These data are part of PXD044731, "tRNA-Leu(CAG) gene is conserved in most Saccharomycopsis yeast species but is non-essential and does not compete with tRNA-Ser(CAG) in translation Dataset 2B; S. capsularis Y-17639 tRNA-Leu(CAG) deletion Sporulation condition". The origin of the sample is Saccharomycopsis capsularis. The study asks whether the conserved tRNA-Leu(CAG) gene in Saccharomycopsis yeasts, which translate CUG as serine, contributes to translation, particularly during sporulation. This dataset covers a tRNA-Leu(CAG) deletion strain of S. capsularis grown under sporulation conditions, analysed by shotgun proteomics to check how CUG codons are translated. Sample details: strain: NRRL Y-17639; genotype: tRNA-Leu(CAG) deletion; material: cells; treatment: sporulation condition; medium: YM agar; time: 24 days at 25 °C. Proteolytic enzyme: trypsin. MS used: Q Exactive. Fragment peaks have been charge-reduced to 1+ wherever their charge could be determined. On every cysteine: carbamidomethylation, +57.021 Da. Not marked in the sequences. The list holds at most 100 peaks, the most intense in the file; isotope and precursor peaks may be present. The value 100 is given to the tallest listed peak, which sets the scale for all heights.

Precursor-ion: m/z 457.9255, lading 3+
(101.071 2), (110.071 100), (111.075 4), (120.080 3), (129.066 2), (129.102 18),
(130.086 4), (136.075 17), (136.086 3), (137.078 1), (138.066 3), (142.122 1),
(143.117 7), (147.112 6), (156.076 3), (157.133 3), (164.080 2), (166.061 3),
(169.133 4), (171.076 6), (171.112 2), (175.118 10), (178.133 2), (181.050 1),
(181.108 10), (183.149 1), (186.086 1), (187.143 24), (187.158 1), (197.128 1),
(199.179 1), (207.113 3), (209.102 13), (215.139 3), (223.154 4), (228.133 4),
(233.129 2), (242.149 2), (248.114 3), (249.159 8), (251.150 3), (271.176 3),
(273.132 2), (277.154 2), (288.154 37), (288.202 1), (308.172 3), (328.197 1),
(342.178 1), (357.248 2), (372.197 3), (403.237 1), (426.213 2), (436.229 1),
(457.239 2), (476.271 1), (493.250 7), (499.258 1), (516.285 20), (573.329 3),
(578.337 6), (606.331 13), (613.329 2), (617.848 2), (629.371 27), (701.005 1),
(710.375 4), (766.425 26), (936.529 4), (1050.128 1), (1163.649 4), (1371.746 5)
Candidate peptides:
1. HAGGIGLHINNIR (99%)
Intensity explained: 61%
Backbone bonds with an ion: 9 of 12
Observed mass: 1370.755 Da
Order not fixed by the main ion series: G3-I5
Ion assignments: 101.071 int(AG-CO), 110.071 H immonium, 111.075 H immonium 13C, 129.066 int(AG), 143.117 int(GI-CO), 171.112 int(GI), 175.118 y1, 181.108 a2, 186.086 int(AGG), 209.102 b2, 223.154 int(LH-CO), 228.133 int(IN), 248.114 b3-H2O, 251.150 int(LH), 271.176 y2-NH3, 288.202 y2, 308.172 int(GLH), 372.197 b8^2, 436.229 b5, 493.250 b6, 499.258 y4-NH3, 516.285 y4, 578.337 a7, 606.331 b7, 617.848 y12^2, 629.371 y5, 766.425 y6, 936.529 y8, 1163.649 y11, 1371.746 parent